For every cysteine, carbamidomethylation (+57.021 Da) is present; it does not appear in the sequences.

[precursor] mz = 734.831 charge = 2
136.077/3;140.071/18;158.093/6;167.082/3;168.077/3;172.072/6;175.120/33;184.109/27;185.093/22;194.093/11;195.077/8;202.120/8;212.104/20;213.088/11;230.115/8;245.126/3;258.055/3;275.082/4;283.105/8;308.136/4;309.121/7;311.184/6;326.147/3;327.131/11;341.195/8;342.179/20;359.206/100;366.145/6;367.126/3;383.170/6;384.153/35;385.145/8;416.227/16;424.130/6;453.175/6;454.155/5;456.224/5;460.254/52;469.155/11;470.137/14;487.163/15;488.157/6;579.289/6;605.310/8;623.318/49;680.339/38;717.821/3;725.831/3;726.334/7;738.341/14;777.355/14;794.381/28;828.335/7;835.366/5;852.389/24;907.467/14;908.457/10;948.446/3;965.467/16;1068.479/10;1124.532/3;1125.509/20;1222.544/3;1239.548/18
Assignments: 175.120: y1; 359.206: y3; 460.254: y4; 623.318: y5; 680.339: y6; 908.457: y8; 1068.479: y9; 1125.509: y10; 1239.548: y11; 230.115: b2; 158.093: y1-NH3; 245.126: y2-NH3; 341.195: y3-H2O; 342.179: y3-NH3; 605.310: y5-H2O; 777.355: y7-H2O; 212.104: b2-H2O; 213.088: b2-NH3; 326.147: b3-H2O; 327.131: b3-NH3; 383.170: b4-H2O; 384.153: b4-NH3; 828.335: b8-H2O; 202.120: a2; 725.831: p-H2O 2+; 167.082: internal-PS-H2O; 172.072: internal-NG; 185.093: internal-PS; 136.077: imm(Y)
Call: QTNGCLN[Deamidated]GYTPSR (fairly confident, 95%) or QTN[Deamidated]GCLNGYTPSR (doubtful, 5%)
Too few site-determining ions to place the modification firmly.
Theoretical neutral mass: 1467.6412 Da | Taxon: Homo sapiens | Neutral mass: 1467.647 Da | Residues whose order the peaks leave open: Q1-T2, L6-N7, P11-S12

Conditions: The biological source of the sample is Homo sapiens. Proteolytic enzyme: trypsin. Fragmentation type: HCD.